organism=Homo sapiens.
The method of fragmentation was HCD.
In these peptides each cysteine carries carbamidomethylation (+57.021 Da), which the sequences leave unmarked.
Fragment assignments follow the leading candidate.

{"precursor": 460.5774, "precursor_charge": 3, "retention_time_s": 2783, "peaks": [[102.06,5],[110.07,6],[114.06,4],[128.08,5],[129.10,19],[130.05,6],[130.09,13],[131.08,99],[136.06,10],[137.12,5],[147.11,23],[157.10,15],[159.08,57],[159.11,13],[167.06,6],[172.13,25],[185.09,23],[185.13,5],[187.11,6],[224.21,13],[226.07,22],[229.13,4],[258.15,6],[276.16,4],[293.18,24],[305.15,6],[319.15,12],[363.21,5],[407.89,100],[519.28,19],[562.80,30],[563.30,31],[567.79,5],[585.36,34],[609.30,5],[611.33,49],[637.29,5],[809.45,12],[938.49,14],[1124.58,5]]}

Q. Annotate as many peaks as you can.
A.
147.11 → y1
276.16 → y2
585.36 → y5
293.18 → y5 2+
809.45 → y7
938.49 → y8
519.28 → y9 2+
1124.58 → y10
562.80 → y10 2+
611.33 → y11 2+
407.89 → y11 3+
159.08 → b2
129.10 → y1-H2O
130.09 → y1-NH3
258.15 → y2-H2O
131.08 → a2
157.10 → int. PS-CO
159.11 → int. SV-CO
185.09 → int. PS
187.11 → int. SV
637.29 → int. PSVESH
102.06 → Imm-E
110.07 → Imm-H
563.30 → y10 2+ isotope

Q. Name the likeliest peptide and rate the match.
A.
1. SAPSVESHPVLEK	0.99